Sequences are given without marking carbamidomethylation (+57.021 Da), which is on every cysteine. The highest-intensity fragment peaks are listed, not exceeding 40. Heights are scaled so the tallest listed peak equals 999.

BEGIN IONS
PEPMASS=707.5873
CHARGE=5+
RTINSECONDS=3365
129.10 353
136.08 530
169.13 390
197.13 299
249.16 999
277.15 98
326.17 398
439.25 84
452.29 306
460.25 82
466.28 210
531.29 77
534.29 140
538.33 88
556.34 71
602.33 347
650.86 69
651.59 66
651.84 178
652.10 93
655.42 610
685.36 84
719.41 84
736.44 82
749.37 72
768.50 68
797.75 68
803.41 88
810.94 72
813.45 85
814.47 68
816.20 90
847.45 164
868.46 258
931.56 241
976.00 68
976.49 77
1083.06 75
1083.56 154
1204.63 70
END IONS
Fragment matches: {"460.25": "y4", "531.29": "y5 +A", "602.33": "y6 +A", "749.37": "y7 +M[Oxidation]", "976.00": "y17^2+", "1083.06": "y19^2+ +TI", "868.46": "y23^3+", "277.15": "b2 +YI", "534.29": "b4 +KE", "719.41": "b6 +GK", "931.56": "b8 +IV", "466.28": "b8^2+", "814.47": "b21^3+", "129.10": "y1-H2O", "249.16": "a2", "169.13": "VP-CO internal", "197.13": "VP internal", "326.17": "PVE internal", "439.25": "PVEI internal", "136.08": "immonium Y", "1083.56": "y19^2+ M+1"}
Peptide matches:
#1 YIKEGKIVPVEITISLLKREMDQTM[Oxidation]AANAQK (75%)
#2 YIKEGKIVPVEITISLLKREM[Oxidation]DQTMAANAQK (10%)
The peaks do not settle the modification site.
Protein: UMP-CMP kinase (CMPK1, P30085)
Taxon: Homo sapiens
Measured neutral mass: 3532.900 Da

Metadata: Sample organism: Homo sapiens. Peptides were generated by digestion with trypsin. The fragmentation method was HCD.